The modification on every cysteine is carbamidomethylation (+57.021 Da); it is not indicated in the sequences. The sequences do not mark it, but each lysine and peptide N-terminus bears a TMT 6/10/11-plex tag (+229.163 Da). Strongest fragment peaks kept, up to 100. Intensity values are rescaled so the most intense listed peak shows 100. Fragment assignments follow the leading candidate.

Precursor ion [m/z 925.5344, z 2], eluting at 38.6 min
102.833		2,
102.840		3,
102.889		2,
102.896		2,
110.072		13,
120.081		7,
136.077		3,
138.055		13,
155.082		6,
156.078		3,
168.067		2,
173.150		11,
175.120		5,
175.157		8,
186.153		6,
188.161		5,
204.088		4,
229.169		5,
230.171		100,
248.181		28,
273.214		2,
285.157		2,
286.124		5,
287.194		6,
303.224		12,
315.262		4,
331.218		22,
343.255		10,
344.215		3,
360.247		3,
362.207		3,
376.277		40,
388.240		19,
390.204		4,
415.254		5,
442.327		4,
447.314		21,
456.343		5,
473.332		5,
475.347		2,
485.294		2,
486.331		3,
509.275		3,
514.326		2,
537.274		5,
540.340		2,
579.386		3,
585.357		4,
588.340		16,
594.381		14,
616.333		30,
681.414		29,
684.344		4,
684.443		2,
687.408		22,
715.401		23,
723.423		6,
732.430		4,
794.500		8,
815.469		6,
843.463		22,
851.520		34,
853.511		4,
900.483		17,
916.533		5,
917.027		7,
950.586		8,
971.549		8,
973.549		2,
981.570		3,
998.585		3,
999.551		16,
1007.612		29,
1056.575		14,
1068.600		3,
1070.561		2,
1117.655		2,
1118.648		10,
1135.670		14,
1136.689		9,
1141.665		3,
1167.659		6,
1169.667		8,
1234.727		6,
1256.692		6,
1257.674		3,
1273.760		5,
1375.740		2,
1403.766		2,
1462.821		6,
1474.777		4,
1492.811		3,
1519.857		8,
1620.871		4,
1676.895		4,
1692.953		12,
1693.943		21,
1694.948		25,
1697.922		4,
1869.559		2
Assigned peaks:
  376.277 y1
  447.314 y2
  594.381 y3
  681.414 y4
  794.500 y5
  851.520 y6
  950.586 y7
  1007.612 y8
  1135.670 y9
  1234.727 y10
  1462.821 y12
  1519.857 y13
  331.218 b1
  388.240 b2
  485.294 b3
  616.333 b4
  715.401 b5
  843.463 b6
  900.483 b7
  999.551 b8
  1056.575 b9
  1169.667 b10
  1256.692 b11
  1403.766 b12
  1117.655 y9-H2O
  1118.648 y9-NH3
  303.224 a1
  360.247 a2
  588.340 a4
  687.408 a5
  815.469 a6
  1141.665 a10
  916.533 p-H2O(2+)
  917.027 p-NH3(2+)
  155.082 int. GP
  285.157 int. VQG
  286.124 int. GPM
  120.081 imm F
  230.171 intact tag
Sequence: TGPMVQGVGISFAK
How sure: very high
Other possibilities: none close
Modifications: only the fixed ones
Formula: C78[13C]8H142N18[15N]2O22S
Mass error: +0.3 ppm
Share of listed intensity explained: 64%
Backbone bonds with an ion: 13 of 13
Protein: Thrombospondin-4 (THBS4, P35443)
Residues: 358-371
Precursor neutral mass: 1849.054 Da
Specificity: one end was not made by the enzyme

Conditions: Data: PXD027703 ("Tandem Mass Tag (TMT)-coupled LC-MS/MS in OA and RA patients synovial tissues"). Organism(s): Homo sapiens. Sample details: run type: fraction series; material: synovial tissue; mixed groups: rheumatoid arthritis pools and osteoarthritis pools; extract: high pH reversed-phase peptide fraction. Proteolytic enzyme: trypsin. Spectra were acquired by HCD fragmentation; the instrument was Q Exactive.